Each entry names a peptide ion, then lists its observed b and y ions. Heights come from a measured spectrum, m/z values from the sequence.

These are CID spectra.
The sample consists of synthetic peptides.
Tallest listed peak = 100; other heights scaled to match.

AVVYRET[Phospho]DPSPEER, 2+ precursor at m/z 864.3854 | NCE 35
714.342 : 100 <y6>
1014.429 : 44 <b8>
829.369 : 17 <y7>
899.402 : 4 <b7>
304.162 : 3 <y2>
530.257 : 3 <y4>
718.388 : 3 <b6>
1424.609 : 3 <b12>
589.346 : 1 <b5>
599.761 : 1 <b10²⁺>

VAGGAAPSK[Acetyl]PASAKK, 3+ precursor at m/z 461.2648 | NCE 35
606.341 : 100 <y13²⁺>
641.859 : 17 <y14²⁺>
171.113 : 6 <b2>
478.282 : 3 <y9²⁺>
577.830 : 3 <y12²⁺>
513.801 : 2 <y10²⁺>
549.319 : 1 <y11²⁺>
601.367 : 1 <y6>

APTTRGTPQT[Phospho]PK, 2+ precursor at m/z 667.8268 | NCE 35
650.291 : 100 <y5>
244.166 : 57 <y2>
685.363 : 43 <b7>
583.782 : 23 <y10²⁺>
584.315 : 23 <b6>
910.474 : 22 <b9>
527.294 : 18 <b5>
632.308 : 16 <y11²⁺>
425.180 : 7 <y3>
533.258 : 7 <y9²⁺>
546.248 : 7 <b10²⁺>
553.238 : 6 <y4>
808.360 : 5 <y7>
371.193 : 4 <b4>
1091.488 : 4 <b10>
270.145 : 1 <b3>
782.416 : 1 <b8>
964.461 : 1 <y8>

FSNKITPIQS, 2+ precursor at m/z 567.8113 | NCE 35
515.290 : 100 <b9²⁺>
691.377 : 89 <b6>
444.245 : 85 <y4>
901.514 : 32 <b8>
545.293 : 30 <y5>
590.330 : 16 <b5>
234.108 : 11 <y2>
477.246 : 8 <b4>
451.261 : 7 <b8²⁺>
235.108 : 5 <b2>
900.515 : 5 <y8>
494.277 : 4 <y9²⁺>
658.377 : 4 <y6>
394.719 : 2 <b7²⁺>
450.761 : 2 <y8²⁺>
786.472 : 2 <y7>
987.547 : 2 <y9>
788.430 : 1 <b7>

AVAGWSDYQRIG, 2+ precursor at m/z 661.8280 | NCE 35
567.770 : 100 <b10²⁺>
624.312 : 59 <b11²⁺>
838.405 : 56 <y7>
576.775 : 55 <y10²⁺>
485.251 : 18 <b5>
751.373 : 16 <y6>
473.283 : 15 <y4>
345.224 : 14 <y3>
1081.506 : 14 <y9>
1134.533 : 14 <b10>
636.346 : 13 <y5>
1024.485 : 12 <y8>
626.309 : 11 <y11²⁺>
978.432 : 11 <b9>
512.746 : 10 <y8²⁺>
1152.543 : 10 <y10>
572.283 : 8 <b6>
850.373 : 8 <b8>
242.150 : 4 <b3>
687.310 : 4 <b7>
299.171 : 3 <b4>
541.257 : 3 <y9²⁺>
376.190 : 2 <y6²⁺>

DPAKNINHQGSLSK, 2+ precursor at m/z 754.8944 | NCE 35
697.381 : 100 <y13²⁺>
1097.570 : 8 <y10>
648.855 : 7 <y12²⁺>
613.336 : 6 <y11²⁺>
870.443 : 6 <y8>
983.527 : 4 <y9>
491.282 : 3 <y5>
619.341 : 3 <y6>
639.346 : 3 <b6>
638.326 : 2 <b12²⁺>
681.842 : 2 <b13²⁺>
284.124 : 1 <b3>
412.219 : 1 <b4>
549.289 : 1 <y10²⁺>
1018.506 : 1 <b9>
1225.665 : 1 <y11>

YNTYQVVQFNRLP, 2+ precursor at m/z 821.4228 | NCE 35
763.891 : 100 <b12²⁺>
707.349 : 30 <b11²⁺>
774.426 : 14 <y6>
873.494 : 12 <y7>
646.367 : 11 <y5>
682.870 : 8 <y11²⁺>
499.299 : 7 <y4>
1413.691 : 7 <b11>
972.562 : 6 <y8>
769.352 : 5 <b6>
868.420 : 5 <b7>
996.479 : 5 <b8>
1100.621 : 5 <y9>
1143.547 : 4 <b9>
1526.775 : 4 <b12>
385.256 : 3 <y3>
670.283 : 3 <b5>
1257.590 : 3 <b10>
1263.684 : 2 <y10>
278.114 : 1 <b2>
379.161 : 1 <b3>
1364.732 : 1 <y11>

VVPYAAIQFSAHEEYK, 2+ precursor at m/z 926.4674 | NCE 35
827.399 : 100 <y14²⁺>
1010.458 : 11 <y8>
1138.516 : 10 <y9>
1322.638 : 8 <y11>
863.389 : 7 <y7>
1251.600 : 7 <y10>
776.357 : 5 <y6>
1413.716 : 5 <b13>
1542.759 : 5 <b14>
705.320 : 4 <y5>
1393.675 : 4 <y12>
1653.791 : 4 <y14>
568.261 : 3 <y4>
601.334 : 3 <b6>
697.341 : 3 <y12²⁺>
714.419 : 3 <b7>
842.477 : 3 <b8>
876.933 : 3 <y15²⁺>
989.545 : 3 <b9>
1284.674 : 3 <b12>
310.176 : 2 <y2>
439.219 : 2 <y3>
1076.578 : 2 <b10>
1147.615 : 2 <b11>
1705.822 : 2 <b15>